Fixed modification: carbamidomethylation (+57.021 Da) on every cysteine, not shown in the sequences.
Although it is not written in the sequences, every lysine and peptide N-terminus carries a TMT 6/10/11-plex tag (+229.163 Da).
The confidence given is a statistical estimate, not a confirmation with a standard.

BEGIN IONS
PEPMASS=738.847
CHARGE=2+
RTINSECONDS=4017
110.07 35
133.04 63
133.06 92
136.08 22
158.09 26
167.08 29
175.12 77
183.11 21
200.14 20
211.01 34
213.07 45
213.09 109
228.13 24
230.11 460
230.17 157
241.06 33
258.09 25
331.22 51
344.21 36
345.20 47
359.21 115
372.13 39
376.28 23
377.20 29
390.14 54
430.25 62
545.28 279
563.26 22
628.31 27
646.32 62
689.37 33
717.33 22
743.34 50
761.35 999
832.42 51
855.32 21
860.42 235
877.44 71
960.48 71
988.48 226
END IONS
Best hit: EADTDVQVCPN (prob. 99%)
Elemental formula: C57[13C]4H98N15[15N]O24S | Calculated monoisotopic mass: 1475.6765 Da | Intensity explained: 84% | Bond coverage: 10 of 10 | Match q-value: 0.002 | Protein's organism: Homo sapiens | Precursor neutral mass: 1475.679 Da | Stretches of unproven order: none
Fragment assignments:
mz,ion
133.04,imm(C(cam))
133.06,y1
200.14,int VQ-CO
213.09,y2-NH3
228.13,int VQ
230.11,y2
230.17,cleaved tag
258.09,int CP
331.22,a1
359.21,b1
372.13,y3-H2O
390.14,y3
430.25,b2
545.28,b3
628.31,b4-H2O
646.32,b4
743.34,b5-H2O
761.35,b5
832.42,a6
860.42,b6
960.48,a7
988.48,b7

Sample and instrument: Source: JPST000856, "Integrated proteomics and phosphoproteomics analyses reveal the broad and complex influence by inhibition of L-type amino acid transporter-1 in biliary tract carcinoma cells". The sample analysed here came from Homo sapiens. The proteins had been digested by trypsin. The instrument used was Q Exactive.